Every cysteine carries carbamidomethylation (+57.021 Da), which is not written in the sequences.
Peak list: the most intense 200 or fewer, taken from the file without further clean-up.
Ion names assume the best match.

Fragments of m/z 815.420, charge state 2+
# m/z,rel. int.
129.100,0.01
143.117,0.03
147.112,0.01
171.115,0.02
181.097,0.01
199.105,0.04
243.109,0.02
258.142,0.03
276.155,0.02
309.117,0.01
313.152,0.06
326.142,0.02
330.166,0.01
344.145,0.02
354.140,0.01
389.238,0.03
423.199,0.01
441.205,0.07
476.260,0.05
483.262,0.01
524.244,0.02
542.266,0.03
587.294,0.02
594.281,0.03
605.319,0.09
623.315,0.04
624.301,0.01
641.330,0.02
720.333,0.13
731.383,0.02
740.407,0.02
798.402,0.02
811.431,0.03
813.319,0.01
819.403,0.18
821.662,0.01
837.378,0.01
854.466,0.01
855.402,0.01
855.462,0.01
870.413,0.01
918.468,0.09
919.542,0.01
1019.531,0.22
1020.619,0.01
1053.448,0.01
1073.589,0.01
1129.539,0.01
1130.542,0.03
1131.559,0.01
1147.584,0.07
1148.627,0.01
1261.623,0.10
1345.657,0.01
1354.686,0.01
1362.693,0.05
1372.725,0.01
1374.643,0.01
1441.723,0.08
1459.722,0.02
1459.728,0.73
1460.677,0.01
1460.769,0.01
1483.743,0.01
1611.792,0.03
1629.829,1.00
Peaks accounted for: 147.112 = y1, 276.155 = y2, 389.238 = y3, 605.319 = y5, 720.333 = y6, 819.403 = y7, 918.468 = y8, 1019.531 = y9, 1147.584 = y10, 1261.623 = y11, 1362.693 = y12, 1459.728 = y13, 171.115 = b2, 483.262 = b5, 811.431 = b8, 1354.686 = b13, 1483.743 = b14, 258.142 = y2-18, 587.294 = y5-18, 1130.542 = y10-17, 1345.657 = y12-17, 1441.723 = y13-18, 594.281 = b6-17, 143.117 = a2, 1629.829 = precursor, 243.109 = int NQ, 313.152 = int PTN, 330.166 = int ESL, 344.145 = int VDE, 641.330 = int PTNQTV
Suggested sequence: GLPTNQTVVDESLEK (prob. 99%)
Modifications: none
Matched intensity: 83%
Cleavages seen: 12 of 14
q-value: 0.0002
Order not fixed by the main ion series: G1-L2, E11-S12

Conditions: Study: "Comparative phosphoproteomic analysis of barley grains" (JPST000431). The study asks how abscisic acid signalling through protein phosphorylation changes during after-ripening, when barley seed dormancy is lost. Phosphoproteomes of embryos from barley grains were compared. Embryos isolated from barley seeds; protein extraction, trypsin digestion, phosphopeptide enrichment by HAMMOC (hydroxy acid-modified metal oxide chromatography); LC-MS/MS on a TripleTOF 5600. The digestion used trypsin. The instrument in this experiment was TripleTOF 5600.